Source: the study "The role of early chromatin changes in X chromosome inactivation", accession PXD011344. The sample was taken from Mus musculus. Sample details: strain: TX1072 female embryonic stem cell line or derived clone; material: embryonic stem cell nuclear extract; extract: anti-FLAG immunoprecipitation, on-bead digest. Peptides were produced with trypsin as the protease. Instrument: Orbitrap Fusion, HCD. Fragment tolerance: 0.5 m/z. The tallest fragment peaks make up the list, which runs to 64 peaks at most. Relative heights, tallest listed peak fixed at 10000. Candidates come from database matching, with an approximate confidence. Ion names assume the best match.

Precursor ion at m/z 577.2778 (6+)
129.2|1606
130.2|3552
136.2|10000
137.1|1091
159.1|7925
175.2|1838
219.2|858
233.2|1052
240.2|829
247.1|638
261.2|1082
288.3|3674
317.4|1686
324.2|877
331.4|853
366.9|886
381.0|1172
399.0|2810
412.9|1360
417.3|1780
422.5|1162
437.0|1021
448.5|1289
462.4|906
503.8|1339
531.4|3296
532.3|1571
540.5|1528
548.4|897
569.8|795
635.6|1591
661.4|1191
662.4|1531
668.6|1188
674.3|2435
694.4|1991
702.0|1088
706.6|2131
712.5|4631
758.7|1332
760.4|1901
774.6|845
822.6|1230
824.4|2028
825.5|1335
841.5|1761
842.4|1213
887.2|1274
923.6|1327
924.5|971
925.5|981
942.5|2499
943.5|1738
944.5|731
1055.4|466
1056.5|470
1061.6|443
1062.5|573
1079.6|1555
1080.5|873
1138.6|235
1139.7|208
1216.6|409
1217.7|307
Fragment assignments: 175.2 y1 +R, 288.3 y2 +L, 417.3 y3 +E, 531.4 y4 +N, 694.4 y5 +Y, 841.5 y6 +F, 942.5 y7 +T, 1079.6 y8 +H, 540.5 y8^2, 1216.6 y9 +H, 702.0 y10^2 +W, 758.7 y11^2 +I, 822.6 y12^2 +K, 887.2 y13^2 +E, 635.6 y14^3 +M, 261.2 b2 +YP, 923.6 b8, 462.4 b8^2, 1139.7 b10 +TN(deam), 925.5 y7-17, 1061.6 y8-18, 1062.5 y8-17, 233.2 a2, 136.2 Y immonium, 159.1 W immonium, 532.3 y4 M+1, 842.4 y6 M+1, 943.5 y7 M+1, 1080.5 y8 M+1, 1217.7 y9 M+1
Best hit: YPIEHGIITN(deam)WDDMEKIWHHTFYNELR, toss-up; YPIEHGIITNWDDMEKIWHHTFYNELR with an M+1 precursor, long shot
Observed mass: 3457.623 Da